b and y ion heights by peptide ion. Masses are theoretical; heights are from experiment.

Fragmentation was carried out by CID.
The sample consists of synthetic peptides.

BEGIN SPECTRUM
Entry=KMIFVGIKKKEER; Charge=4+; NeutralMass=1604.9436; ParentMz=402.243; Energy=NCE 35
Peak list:
(175.119) 100 (y1)
(217.106) 120 (y3^2)
(260.651) 20 (b4^2)
(273.168) 90 (y6^3)
(281.153) 30 (y4^2)
(304.162) 70 (y2)
(310.863) 30 (y7^3)
(329.870) 240 (y8^3)
(345.201) 40 (y5^2)
(362.893) 80 (y9^3)
(373.227) 30 (b3)
(391.923) 50 (b10^3)
(409.248) 110 (y6^2)
(411.915) 30 (y10^3)
(433.204) 50 (y3)
(434.937) 20 (b11^3)
(449.610) 450 (y11^3)
(465.790) 70 (y7^2)
(477.951) 30 (b12^3)
(493.290) 870 (y12^3)
(494.301) 1000 (y8^2)
(520.295) 150 (b4)
(523.333) 30 (b9^2)
(543.835) 190 (y9^2)
(561.299) 40 (y4)
(617.369) 380 (y10^2)
(619.364) 30 (b5)
(673.911) 130 (y11^2)
(676.385) 10 (b6)
(689.394) 30 (y5)
END SPECTRUM

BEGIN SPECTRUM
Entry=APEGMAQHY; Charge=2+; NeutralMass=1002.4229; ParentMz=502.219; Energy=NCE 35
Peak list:
(169.097) 50 (b2)
(182.081) 240 (y1)
(298.140) 80 (b3)
(319.140) 130 (y2)
(353.652) 10 (y6^2)
(355.161) 40 (b4)
(411.682) 470 (b8^2)
(418.174) 60 (y7^2)
(447.199) 60 (y3)
(466.700) 1000 (y8^2)
(486.202) 90 (b5)
(518.236) 170 (y4)
(557.239) 40 (b6)
(649.276) 60 (y5)
(685.297) 80 (b7)
(706.298) 300 (y6)
(822.356) 240 (b8)
(835.340) 200 (y7)
(932.393) 20 (y8)
END SPECTRUM

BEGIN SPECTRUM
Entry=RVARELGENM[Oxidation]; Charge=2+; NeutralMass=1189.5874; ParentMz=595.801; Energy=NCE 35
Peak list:
(256.177) 30 (b2)
(280.096) 60 (y2)
(306.682) 60 (b5^2)
(327.214) 50 (b3)
(363.224) 60 (b6^2)
(391.735) 80 (b7^2)
(456.257) 1000 (b8^2)
(466.160) 130 (y4)
(483.315) 200 (b4)
(513.278) 980 (b9^2)
(517.750) 10 (y9^2)
(579.244) 320 (y5)
(612.358) 30 (b5)
(708.287) 210 (y6)
(725.442) 10 (b6)
(864.388) 10 (y7)
(911.506) 30 (b8)
(935.425) 30 (y8)
(1025.549) 30 (b9)
(1034.494) 80 (y9)
END SPECTRUM

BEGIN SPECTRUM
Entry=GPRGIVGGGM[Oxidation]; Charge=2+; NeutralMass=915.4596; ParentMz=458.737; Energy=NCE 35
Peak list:
(166.053) 250 (y1)
(223.075) 210 (y2)
(280.096) 130 (y3)
(311.183) 70 (b3)
(319.193) 100 (b7^2)
(337.118) 670 (y4)
(368.204) 20 (b4)
(376.214) 40 (b9^2)
(430.226) 20 (y9^2)
(436.186) 450 (y5)
(481.288) 380 (b5)
(549.270) 40 (y6)
(580.357) 1000 (b6)
(606.292) 70 (y7)
(637.378) 250 (b7)
(694.399) 230 (b8)
(751.421) 390 (b9)
END SPECTRUM

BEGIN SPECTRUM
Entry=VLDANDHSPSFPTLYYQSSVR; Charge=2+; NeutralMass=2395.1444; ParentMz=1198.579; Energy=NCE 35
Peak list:
(448.251) 20 (y4)
(576.310) 40 (y5)
(628.294) 30 (b6)
(739.373) 120 (y6)
(747.865) 10 (b14^2)
(765.353) 130 (b7)
(772.891) 20 (y13^2)
(816.407) 20 (y14^2)
(852.385) 390 (b8)
(884.936) 80 (y15^2)
(902.437) 160 (y7)
(942.450) 20 (y16^2)
(949.437) 10 (b9)
(999.471) 40 (y17^2)
(1015.521) 80 (y8)
(1018.473) 20 (b18^2)
(1034.990) 300 (y18^2)
(1036.469) 70 (b10)
(1092.503) 120 (y19^2)
(1116.568) 50 (y9)
(1149.045) 20 (y20^2)
(1183.538) 160 (b11)
(1213.621) 510 (y10)
(1360.690) 110 (y11)
(1381.638) 20 (b13)
(1447.722) 40 (y12)
(1494.722) 70 (b14)
(1544.774) 1000 (y13)
(1631.806) 340 (y14)
(1657.786) 50 (b15)
(1768.865) 80 (y15)
(1820.849) 40 (b16)
(1883.892) 20 (y16)
(1948.908) 10 (b17)
END SPECTRUM

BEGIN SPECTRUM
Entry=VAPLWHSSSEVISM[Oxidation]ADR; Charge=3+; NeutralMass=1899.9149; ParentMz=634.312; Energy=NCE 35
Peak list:
(290.146) 20 (y2)
(298.129) 59 (y5^2)
(354.671) 59 (y6^2)
(361.183) 59 (y3)
(404.205) 39 (y7^2)
(508.218) 98 (y4)
(512.242) 196 (y9^2)
(547.767) 177 (b10^2)
(555.758) 39 (y10^2)
(567.329) 98 (b5)
(595.250) 471 (y5)
(597.301) 373 (b11^2)
(599.274) 59 (y11^2)
(653.843) 157 (b12^2)
(697.359) 78 (b13^2)
(708.334) 255 (y6)
(760.844) 59 (y13^2)
(770.877) 39 (b14^2)
(791.420) 59 (b7)
(806.395) 78 (b15^2)
(807.403) 98 (y7)
(817.386) 39 (y14^2)
(863.909) 20 (b16^2)
(865.912) 1000 (y15^2)
(878.452) 59 (b8)
(901.431) 59 (y16^2)
(1023.478) 59 (y9)
(1094.526) 39 (b10)
(1193.595) 59 (b11)
END SPECTRUM

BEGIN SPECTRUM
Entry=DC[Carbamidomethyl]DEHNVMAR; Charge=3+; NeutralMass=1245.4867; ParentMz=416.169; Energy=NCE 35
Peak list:
(175.119) 20 (y1)
(246.156) 70 (y2)
(276.065) 120 (b2)
(329.100) 20 (b5^2)
(364.187) 80 (y6^2)
(377.197) 220 (y3)
(386.122) 50 (b6^2)
(391.092) 60 (b3)
(428.708) 120 (y7^2)
(435.656) 50 (b7^2)
(476.265) 40 (y4)
(486.222) 1000 (y8^2)
(501.176) 20 (b8^2)
(536.695) 30 (b9^2)
(566.237) 40 (y9^2)
(590.308) 40 (y5)
END SPECTRUM